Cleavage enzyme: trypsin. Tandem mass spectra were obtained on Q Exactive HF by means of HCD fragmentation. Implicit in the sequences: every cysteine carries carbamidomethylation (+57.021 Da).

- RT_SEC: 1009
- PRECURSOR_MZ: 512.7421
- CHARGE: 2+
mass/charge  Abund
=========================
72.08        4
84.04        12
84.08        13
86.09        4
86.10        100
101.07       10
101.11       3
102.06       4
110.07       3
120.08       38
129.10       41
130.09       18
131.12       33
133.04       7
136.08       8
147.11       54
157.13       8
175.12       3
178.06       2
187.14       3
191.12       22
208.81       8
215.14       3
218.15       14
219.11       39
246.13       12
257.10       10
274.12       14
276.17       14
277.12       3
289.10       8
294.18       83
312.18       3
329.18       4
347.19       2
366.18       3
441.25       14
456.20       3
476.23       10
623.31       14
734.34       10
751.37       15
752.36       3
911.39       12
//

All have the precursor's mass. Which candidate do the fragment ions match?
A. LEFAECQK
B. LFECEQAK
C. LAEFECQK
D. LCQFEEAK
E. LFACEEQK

Selected: D, LCQFEEAK. In terms of matched b and y ions, the counts are 3 for A, 4 for B, 3 for C, 9 for D and 3 for E.

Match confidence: 99%
Peaks accounted for:
mz,ion
84.04,Imm-E-H2O
84.08,Imm-K-NH3
86.10,Imm-L/I
101.07,Imm-Q
101.11,Imm-K
102.06,Imm-E
120.08,Imm-F
129.10,y1-H2O
130.09,y1-NH3
133.04,Imm-C(cam)
147.11,y1
218.15,y2
246.13,a2
274.12,b2
277.12,internal FE
289.10,internal CQ
329.18,y3-H2O
347.19,y3
456.20,y7++
476.23,y4
623.31,y5
734.34,y6-NH3
751.37,y6
911.39,y7